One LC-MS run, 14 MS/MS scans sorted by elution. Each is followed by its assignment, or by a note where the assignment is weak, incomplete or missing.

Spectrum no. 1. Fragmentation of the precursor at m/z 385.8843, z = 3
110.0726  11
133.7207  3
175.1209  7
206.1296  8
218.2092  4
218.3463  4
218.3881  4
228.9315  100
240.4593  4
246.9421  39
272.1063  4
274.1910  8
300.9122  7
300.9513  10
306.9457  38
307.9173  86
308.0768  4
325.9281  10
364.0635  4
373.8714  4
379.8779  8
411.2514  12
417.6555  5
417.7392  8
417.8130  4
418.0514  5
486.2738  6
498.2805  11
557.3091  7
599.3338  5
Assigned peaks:
- y3, 411.25
- imm. H, 110.07
- y4, 498.28
- y2, 274.19
- p-H2O^3, 379.88
- y3^2, 206.13
- b5, 557.31
- y1, 175.12
- b4, 486.27
- y5, 599.33
Assignment: IRDTATSHVR - 99%
Chemical formula: C47H82N18O16
Mass error: +13.3 ppm
Intensity explained: 19%
Bond coverage: 6 of 9
Neutral mass: 1154.631 Da

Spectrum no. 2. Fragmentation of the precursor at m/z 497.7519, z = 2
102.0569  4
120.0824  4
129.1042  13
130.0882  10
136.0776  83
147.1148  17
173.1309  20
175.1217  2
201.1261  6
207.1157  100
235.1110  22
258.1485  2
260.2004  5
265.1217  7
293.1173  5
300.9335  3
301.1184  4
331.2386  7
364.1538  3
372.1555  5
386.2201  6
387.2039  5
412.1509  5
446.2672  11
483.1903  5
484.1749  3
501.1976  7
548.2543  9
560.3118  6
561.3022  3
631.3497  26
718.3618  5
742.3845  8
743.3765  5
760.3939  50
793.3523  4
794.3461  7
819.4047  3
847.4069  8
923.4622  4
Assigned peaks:
- a2, 207.12
- imm. Y, 136.08
- y7, 760.39
- y6, 631.35
- b2, 235.11
- y1, 147.11
- y1-H2O, 129.10
- y4, 446.27
- y1-NH3, 130.09
- y7-H2O, 742.38
- int(YE-CO), 265.12
- y3, 331.24
- y5, 560.31
- y2, 260.20
- int(YE), 293.12
- int(ANDA), 372.16
- int(AND), 301.12
- imm. E, 102.06
- y8, 923.46
- b3, 364.15
Assignment: AYEANDAIK - 99%
Chemical formula: C43H67N11O16
Mass error: +12.6 ppm
Intensity explained: 78%
Bond coverage: 8 of 8
Neutral mass: 993.489 Da

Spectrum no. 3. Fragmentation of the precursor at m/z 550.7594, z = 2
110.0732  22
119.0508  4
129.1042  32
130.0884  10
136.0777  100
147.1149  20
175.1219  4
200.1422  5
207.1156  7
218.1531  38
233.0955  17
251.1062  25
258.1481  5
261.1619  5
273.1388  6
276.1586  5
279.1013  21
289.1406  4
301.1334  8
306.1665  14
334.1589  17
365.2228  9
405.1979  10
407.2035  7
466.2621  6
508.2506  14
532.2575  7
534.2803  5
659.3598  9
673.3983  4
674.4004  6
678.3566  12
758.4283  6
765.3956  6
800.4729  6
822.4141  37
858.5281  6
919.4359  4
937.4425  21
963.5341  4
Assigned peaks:
- imm. Y, 136.08
- y8, 822.41
- y1-H2O, 129.10
- a2, 251.11
- b2, 279.10
- y9, 937.44
- y1, 147.11
- y4, 508.25
- y6, 678.36
- y1-NH3, 130.09
- y3, 407.20
- y7, 765.40
- y2-H2O, 258.15
- y2, 276.16
- y9-H2O, 919.44
Assignment: YDGSGITMEK - 99%
Chemical formula: C46H73N11O18S
Mass error: +17.0 ppm
Intensity explained: 58%
Bond coverage: 8 of 9
Neutral mass: 1099.504 Da

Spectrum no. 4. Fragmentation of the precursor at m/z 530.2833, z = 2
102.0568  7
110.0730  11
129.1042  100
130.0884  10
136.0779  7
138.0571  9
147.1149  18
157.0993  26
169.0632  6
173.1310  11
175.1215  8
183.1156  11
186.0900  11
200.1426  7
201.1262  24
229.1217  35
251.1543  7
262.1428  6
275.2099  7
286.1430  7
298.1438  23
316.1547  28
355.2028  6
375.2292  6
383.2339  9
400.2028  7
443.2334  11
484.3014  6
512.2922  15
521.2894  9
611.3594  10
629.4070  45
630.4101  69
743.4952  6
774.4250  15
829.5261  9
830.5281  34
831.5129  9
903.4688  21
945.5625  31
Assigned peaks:
- a2, 129.10
- b2, 157.10
- y7, 903.47
- y1, 147.11
- y4, 512.29
- y6, 774.43
- y7-H2O^2, 443.23
- imm. H, 110.07
- y5, 611.36
- y1-NH3, 130.09
- imm. Y, 136.08
- b3, 286.14
- imm. E, 102.06
- int(YVH), 400.20
- y2, 262.14
- y3, 375.23
Assignment: GVEYVHIDK - 99%
Chemical formula: C48H74N12O15
Mass error: +11.7 ppm
Intensity explained: 40%
Bond coverage: 7 of 8
Neutral mass: 1058.552 Da

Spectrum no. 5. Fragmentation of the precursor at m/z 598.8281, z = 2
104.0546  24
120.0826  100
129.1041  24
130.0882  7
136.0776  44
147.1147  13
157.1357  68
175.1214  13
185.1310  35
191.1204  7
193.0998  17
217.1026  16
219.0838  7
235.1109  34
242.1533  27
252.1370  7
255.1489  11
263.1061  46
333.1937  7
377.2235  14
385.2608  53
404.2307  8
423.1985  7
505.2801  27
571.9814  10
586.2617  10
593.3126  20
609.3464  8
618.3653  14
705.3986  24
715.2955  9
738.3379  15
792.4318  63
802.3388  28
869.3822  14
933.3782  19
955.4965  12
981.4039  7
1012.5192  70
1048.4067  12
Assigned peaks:
- y10, 1012.52
- a2, 157.14
- y8, 792.43
- imm. Y, 136.08
- b2, 185.13
- b3, 242.15
- y5, 505.28
- y7, 705.40
- y6, 618.37
- y1, 175.12
- y9, 955.50
- y4, 404.23
- y3, 333.19
Assignment: ALGYSSITAGTR - 99%
Chemical formula: C51H85N15O18
Mass error: +18.3 ppm
Intensity explained: 43%
Bond coverage: 9 of 11
Neutral mass: 1195.642 Da
Likely also present: FDMSEYM[Oxidation]EK/2 at m/z 598.24, with y1 147.11, b2 263.11, y3 423.20, y4 586.26, y6 802.34, y7 933.38, y8 1048.41

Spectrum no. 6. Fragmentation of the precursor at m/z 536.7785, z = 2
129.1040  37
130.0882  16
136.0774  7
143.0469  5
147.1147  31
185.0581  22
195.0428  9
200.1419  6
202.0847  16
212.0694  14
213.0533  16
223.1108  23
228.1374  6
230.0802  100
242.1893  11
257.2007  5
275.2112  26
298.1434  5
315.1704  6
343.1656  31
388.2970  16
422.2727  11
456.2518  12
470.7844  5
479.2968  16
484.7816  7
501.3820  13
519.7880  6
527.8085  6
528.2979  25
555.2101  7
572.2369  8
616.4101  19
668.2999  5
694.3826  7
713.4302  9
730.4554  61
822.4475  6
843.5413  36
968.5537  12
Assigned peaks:
- y1, 147.11
- a2, 223.11
- y1-NH3, 130.09
- imm. Y, 136.08
- y6, 694.38
- y7, 822.45
Assignment: SYQAFSEIK - 90%
Chemical formula: C49H73N11O16
Mass error: +17.5 ppm
Intensity explained: 13%
Bond coverage: 3 of 8
Neutral mass: 1071.542 Da

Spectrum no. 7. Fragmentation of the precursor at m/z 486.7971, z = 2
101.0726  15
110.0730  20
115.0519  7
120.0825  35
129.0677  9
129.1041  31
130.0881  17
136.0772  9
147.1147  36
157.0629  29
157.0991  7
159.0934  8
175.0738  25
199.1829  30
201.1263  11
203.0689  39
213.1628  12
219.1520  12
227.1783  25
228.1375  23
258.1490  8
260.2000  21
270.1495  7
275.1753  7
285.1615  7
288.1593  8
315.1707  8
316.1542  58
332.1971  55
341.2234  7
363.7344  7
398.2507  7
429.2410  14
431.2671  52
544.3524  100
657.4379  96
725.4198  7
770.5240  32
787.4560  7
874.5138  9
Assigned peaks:
- y5, 544.35
- y6, 657.44
- b3, 316.15
- y3, 332.20
- y4, 431.27
- b2, 203.07
- y1, 147.11
- y7, 770.52
- y1-H2O, 129.10
- int(II-CO), 199.18
- a2, 175.07
- int(II), 227.18
- y1-NH3, 130.09
- imm. Q, 101.07
- b4, 429.24
- int(LV), 213.16
- y2-NH3, 258.15
- y3-NH3, 315.17
- a3, 288.16
- int(VGQ), 285.16
- y2, 275.18
- int(VG), 157.10
Assignment: SDIILVGQK - 99%
Chemical formula: C43H77N11O14
Mass error: +14.9 ppm
Intensity explained: 75%
Bond coverage: 7 of 8
Neutral mass: 971.580 Da

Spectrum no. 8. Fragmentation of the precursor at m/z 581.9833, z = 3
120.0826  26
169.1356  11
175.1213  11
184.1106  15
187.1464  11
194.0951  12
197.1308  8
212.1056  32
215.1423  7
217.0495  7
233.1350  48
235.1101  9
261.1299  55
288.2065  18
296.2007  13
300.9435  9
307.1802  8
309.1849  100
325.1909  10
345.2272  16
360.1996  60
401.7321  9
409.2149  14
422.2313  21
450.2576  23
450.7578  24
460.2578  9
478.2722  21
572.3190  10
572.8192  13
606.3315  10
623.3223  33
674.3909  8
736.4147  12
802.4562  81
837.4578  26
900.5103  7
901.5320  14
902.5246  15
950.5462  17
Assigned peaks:
- y2, 288.21
- y1, 175.12
Assignment: QDLTLNVMSNKPDLR - 50% / AEKDRVNQQGSELIR with an M+1 precursor - 10%
Neutral mass: 1742.928 Da

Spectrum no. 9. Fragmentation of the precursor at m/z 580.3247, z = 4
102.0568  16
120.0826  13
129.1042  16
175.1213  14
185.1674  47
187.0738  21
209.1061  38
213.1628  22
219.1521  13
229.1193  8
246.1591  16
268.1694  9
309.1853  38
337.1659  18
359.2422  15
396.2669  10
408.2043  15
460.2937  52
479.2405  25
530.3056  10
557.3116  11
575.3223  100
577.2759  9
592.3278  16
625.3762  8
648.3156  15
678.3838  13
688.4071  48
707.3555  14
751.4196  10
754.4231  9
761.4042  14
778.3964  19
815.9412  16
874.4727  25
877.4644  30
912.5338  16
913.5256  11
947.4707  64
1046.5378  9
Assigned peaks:
- y5, 575.32
- y4, 460.29
- y6, 688.41
- b2, 209.11
- b9, 877.46
- b5, 479.24
- y8, 874.47
- int(DA), 187.07
- b8, 778.40
- b3, 337.17
- y2, 246.16
- b17^2, 815.94
- b6, 592.33
- imm. E, 102.06
- b4, 408.20
- y3, 359.24
- y1, 175.12
- b7, 707.36
- b14-H2O^2, 678.38
- y5-H2O, 557.31
- int(AVKP), 396.27
- b16^2, 751.42
- int(PGI), 268.17
- int(LD), 229.12
Assignment: AHQAALDAVKPGITAGELDTIAR - 99%
Chemical formula: C100H168N30O33
Mass error: +13.2 ppm
Intensity explained: 64%
Bond coverage: 16 of 22
Neutral mass: 2317.270 Da
Likely also present: IVGELASWER/2 at m/z 580.32, with b2 213.16, y4 577.28, y5 648.32, y6 761.40, y8 947.47, y9 1046.54

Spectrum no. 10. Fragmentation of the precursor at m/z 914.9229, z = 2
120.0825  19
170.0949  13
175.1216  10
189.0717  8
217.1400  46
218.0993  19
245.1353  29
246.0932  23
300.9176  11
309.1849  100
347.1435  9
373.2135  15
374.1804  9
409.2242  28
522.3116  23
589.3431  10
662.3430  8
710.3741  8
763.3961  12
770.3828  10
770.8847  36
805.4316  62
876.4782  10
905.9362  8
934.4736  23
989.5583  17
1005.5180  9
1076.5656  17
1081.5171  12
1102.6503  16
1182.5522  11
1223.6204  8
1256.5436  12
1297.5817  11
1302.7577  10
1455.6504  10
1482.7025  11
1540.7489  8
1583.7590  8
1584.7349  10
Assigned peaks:
- b2, 246.09
- imm. F, 120.08
- a2, 218.10
- y10, 1076.57
- y3, 373.21
- y7, 763.40
- y14, 1482.70
- y8, 876.48
- y9, 1005.52
- b3, 347.14
- y15, 1583.76
- y6, 662.34
- y11, 1223.62
- p-H2O^2, 905.94
Assignment: NMTGSDFAEITSTTPEK - 90%
Chemical formula: C76H121N19O31S
Mass error: +6.3 ppm
Intensity explained: 25%
Bond coverage: 9 of 16
Neutral mass: 1827.831 Da

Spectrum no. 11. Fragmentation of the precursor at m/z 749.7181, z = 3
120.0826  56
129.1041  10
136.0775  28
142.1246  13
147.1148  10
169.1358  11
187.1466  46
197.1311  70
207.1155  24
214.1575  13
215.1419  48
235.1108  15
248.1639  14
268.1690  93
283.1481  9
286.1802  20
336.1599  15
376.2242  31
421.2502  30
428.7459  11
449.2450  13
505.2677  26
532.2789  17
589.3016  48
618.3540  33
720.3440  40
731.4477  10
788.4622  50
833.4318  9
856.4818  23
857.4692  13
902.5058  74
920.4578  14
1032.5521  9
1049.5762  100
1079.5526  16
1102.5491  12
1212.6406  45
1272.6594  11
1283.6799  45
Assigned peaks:
- imm. F, 120.08
- a2, 215.14
- y7, 589.30
- y8, 720.34
- y6, 532.28
- b10, 1079.55
- int(FTS), 336.16
- y10, 920.46
- y1, 147.11
- y1-H2O, 129.10
- y9, 833.43
Assignment: EISLHIAEGEFTSIMGPSGSGK - 90%
Chemical formula: C97H155N25O34S
Mass error: +19.4 ppm
Intensity explained: 24%
Bond coverage: 7 of 21
Neutral mass: 2246.132 Da
Likely also present: LTAYFNGLLEGATK/2 at m/z 749.41, with y2 248.16, b3 286.18, y4 376.22, b4 449.25, y5 505.27, y6 618.35, y8 788.46, y9 902.51, y10 1049.58, y11 1212.64, y12 1283.68

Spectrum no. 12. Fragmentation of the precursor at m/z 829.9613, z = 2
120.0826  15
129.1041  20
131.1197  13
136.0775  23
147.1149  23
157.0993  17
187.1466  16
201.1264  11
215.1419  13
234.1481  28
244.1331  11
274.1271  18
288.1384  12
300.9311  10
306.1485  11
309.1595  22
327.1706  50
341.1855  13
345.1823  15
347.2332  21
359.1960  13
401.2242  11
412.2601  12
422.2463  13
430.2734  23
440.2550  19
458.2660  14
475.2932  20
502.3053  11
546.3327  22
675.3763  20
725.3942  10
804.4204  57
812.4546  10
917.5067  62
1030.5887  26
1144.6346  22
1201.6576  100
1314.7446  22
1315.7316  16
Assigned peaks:
- y11, 1201.66
- y8, 917.51
- y7, 804.42
- b4-H2O, 327.17
- y2, 234.15
- y9, 1030.59
- y1, 147.11
- a5, 430.27
- y5, 546.33
- y10, 1144.63
- y12, 1314.74
- y3, 347.23
- y6, 675.38
- y4, 475.29
- a2, 129.10
- b5-H2O, 440.26
- b2, 157.10
- int(TI-CO), 187.15
- b4, 345.18
- b5, 458.27
- int(GSTI), 359.20
- int(TI), 215.14
- b3, 244.13
- int(LS), 201.13
- b8-NH3, 725.39
Assignment: VGSTIGNLIEEAQLSK - 99%
Chemical formula: C71H123N19O26
Mass error: +11.7 ppm
Intensity explained: 76%
Bond coverage: 14 of 15
Neutral mass: 1657.908 Da

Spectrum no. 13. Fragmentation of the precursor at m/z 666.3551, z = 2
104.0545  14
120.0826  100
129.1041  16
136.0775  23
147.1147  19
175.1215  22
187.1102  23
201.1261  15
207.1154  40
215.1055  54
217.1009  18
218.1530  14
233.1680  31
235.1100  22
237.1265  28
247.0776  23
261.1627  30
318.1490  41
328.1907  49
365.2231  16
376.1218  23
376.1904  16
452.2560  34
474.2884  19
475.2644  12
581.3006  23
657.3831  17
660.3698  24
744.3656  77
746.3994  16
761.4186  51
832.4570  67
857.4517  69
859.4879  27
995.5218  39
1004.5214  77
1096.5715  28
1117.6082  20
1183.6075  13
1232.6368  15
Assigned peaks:
- imm. F, 120.08
- y8, 1004.52
- y6, 744.37
- y7, 857.45
- b2, 215.11
- b3, 328.19
- y4, 452.26
- int(IF-CO), 233.17
- int(IF), 261.16
- imm. Y, 136.08
- y5, 581.30
- a2, 187.11
- y9, 1117.61
- y1, 147.11
- int(DIF), 376.19
- y3, 365.22
- y1-H2O, 129.10
- y10, 1232.64
- y2-NH3, 201.13
- y2, 218.15
- b4, 475.26
Assignment: VDIFLYESFAK - 99%
Chemical formula: C65H94N12O18
Mass error: +11.1 ppm
Intensity explained: 58%
Bond coverage: 10 of 10
Neutral mass: 1330.696 Da
Likely also present: FSTYATWWIR/2 at m/z 665.84, with y1 175.12, b2 235.11, y3 474.29, y4 660.37, y5 761.42, y6 832.46, y7 995.52, y8 1096.57, y9 1183.61

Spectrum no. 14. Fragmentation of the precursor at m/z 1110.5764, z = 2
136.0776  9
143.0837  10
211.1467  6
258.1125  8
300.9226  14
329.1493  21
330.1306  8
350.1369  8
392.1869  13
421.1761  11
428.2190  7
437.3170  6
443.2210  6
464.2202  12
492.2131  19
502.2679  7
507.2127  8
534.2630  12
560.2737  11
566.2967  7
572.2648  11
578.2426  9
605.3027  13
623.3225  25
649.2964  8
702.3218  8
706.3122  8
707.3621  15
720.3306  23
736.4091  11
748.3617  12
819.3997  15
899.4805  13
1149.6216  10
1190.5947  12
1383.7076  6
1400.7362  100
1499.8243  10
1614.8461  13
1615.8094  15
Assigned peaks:
- y12, 1400.74
- y6, 623.32
- b7, 720.33
- b4, 329.15
- b5, 492.21
- b8, 819.40
- int(DYL), 392.19
- y8, 899.48
- y14, 1614.85
- b6, 605.30
- y10, 1190.59
- a5, 464.22
- int(AADY), 421.18
- y7, 736.41
- b2, 143.08
- y13, 1499.82
- imm. Y, 136.08
- int(DYLD), 507.21
- b7-H2O, 702.32
- int(AAD), 258.11
- int(ADY), 350.14
- y5, 566.30
- int(PL), 211.15
- y12-NH3, 1383.71
Assignment: AAADYLDVPLYQYLGGFNTK with an M+1 precursor - 90%
Chemical formula: C104H151N23O31
Intensity explained: 71%
Bond coverage: 11 of 19
Neutral mass: 2219.138 Da (M+1 peak)

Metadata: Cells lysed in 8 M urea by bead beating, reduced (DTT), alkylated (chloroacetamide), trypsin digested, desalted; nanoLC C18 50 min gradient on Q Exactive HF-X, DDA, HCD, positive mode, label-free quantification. Experimental condition: material: bacterial cells; medium: meat simulation medium; time: exponential growth phase. Cleavage enzyme: trypsin. Acquisition details: instrument Q Exactive HF-X, fragmentation HCD.